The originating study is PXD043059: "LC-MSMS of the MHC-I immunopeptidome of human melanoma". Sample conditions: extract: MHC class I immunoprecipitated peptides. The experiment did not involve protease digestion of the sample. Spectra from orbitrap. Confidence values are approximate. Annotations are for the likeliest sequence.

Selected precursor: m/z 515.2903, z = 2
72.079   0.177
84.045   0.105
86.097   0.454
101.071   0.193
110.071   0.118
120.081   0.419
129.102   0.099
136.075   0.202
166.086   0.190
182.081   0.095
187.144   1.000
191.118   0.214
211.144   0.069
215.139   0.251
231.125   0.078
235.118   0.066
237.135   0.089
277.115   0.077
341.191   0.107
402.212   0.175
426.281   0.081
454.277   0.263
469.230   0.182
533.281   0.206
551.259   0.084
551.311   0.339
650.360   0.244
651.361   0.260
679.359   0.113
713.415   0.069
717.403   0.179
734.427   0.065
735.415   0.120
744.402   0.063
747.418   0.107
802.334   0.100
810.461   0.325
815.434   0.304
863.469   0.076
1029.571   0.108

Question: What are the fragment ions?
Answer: 166.086 y1, 402.212 y3, 744.402 y6, 815.434 y7, 215.139 b2, 747.418 b7-H2O, 187.144 a2, 1029.571 p, 237.135 int HV, 72.079 immonium V, 86.097 immonium L/I, 110.071 immonium H, 120.081 immonium F

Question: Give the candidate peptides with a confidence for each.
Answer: TLADVKHVF (99%)
Further peaks fit a co-eluting peptide: SPRIPPSQF, 2+, precursor 514.78. Ions: 341.191 b3, 454.277 b4, 735.415 b7, 863.469 b8